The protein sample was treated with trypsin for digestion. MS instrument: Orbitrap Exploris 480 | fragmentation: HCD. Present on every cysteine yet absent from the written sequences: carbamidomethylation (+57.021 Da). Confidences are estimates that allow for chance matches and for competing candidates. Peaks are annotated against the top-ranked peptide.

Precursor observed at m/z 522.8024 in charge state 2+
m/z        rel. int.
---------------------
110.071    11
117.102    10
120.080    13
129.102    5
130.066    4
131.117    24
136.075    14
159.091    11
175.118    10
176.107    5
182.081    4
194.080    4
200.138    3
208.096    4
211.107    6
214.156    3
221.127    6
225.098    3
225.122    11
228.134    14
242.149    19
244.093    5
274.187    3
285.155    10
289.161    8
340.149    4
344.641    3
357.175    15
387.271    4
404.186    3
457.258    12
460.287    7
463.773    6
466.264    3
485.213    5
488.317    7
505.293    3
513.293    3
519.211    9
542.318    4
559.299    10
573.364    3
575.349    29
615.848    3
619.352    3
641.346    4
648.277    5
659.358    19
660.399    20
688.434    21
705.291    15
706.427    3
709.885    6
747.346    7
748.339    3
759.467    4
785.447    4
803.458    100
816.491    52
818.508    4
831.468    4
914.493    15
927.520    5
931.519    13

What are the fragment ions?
{"175.118": "y1 +R", "274.187": "y2 +V", "387.271": "y3 +I", "488.317": "y4 +T", "575.349": "y5 +S", "688.434": "y6 +L", "803.458": "y7 +D", "931.519": "y8 +Q", "466.264": "y8^2", "242.149": "b2 +LQ", "357.175": "b3 +D", "785.447": "y7-18", "914.493": "y8-17", "457.258": "y8-18^2", "225.122": "b2-17", "340.149": "b3-17", "214.156": "a2", "244.093": "int. QD"}

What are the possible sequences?
LQDLSTIVR [99%]